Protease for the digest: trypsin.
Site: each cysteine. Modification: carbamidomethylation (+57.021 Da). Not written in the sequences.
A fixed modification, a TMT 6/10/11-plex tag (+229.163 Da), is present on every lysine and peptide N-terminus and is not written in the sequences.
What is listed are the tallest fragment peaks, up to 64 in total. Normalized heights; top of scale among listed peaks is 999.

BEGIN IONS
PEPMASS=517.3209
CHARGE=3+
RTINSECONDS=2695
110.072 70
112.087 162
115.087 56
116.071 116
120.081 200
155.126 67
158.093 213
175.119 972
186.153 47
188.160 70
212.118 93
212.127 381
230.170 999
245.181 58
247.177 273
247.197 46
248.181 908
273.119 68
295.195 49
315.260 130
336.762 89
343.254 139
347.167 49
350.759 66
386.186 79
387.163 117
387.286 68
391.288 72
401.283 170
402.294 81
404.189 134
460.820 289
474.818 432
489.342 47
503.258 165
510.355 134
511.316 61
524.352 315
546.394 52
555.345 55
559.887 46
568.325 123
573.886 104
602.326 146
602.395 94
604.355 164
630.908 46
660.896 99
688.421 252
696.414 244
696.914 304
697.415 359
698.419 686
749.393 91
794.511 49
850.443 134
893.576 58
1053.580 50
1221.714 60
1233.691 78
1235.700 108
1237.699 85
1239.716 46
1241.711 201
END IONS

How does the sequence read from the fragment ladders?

The 3+ precursor ion, m/z 517.3209, has neutral mass 1548.941 Da.

y ladder (C-terminus first), start = water + proton (19.018):
y1 175.119: +156.101 = R
y3 347.167: +172.048 = a gap that may be D + G (this step gives no order)
y4 404.189: +57.022 = G
y5 503.258: +99.069 = V
y6 602.326: +99.068 = V
y7 749.393: +147.067 = F
y8 850.443: +101.050 = T
What remains between the final y ion and the whole peptide (MH+)? 699.51 = a gap that may be K(+229.16) + L/I, after taking off the terminal +229.16 (this step gives no order)

Reading, N- to C-terminus: [gap 699.51]TFVVG[gap 172.048]R (unresolved stretches are given as masses).

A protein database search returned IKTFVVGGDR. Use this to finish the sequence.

699.51: [+229.1629]-IK[+229.1629], 699.505 by calculation
172.048: GD, 172.048 by calculation
The whole peptide comes to 1548.939 Da, against 1548.941 measured.

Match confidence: very strong
Peaks accounted for: intact tag = 230.170 | y1 = 175.119 | b4++ = 474.818 | b5++ = 524.352 | b9++ = 688.421 | y1-NH3 = 158.093 | F immonium = 120.081 | b3++ = 401.283 | y5 = 503.258 | y9++ = 604.355 | R-NH3 immonium = 112.087 | y6 = 602.326 | b1 = 343.254 | y8 = 850.443 | y4 = 404.189 | a1 = 315.260 | y4-NH3 = 387.163 | b6++ = 573.886 | b7++ = 602.395 | y7 = 749.393 | y2-NH3 = 273.119 | b2++ = 350.759 | precursor-H2O+++ = 511.316 | y3 = 347.167 | b8++ = 630.908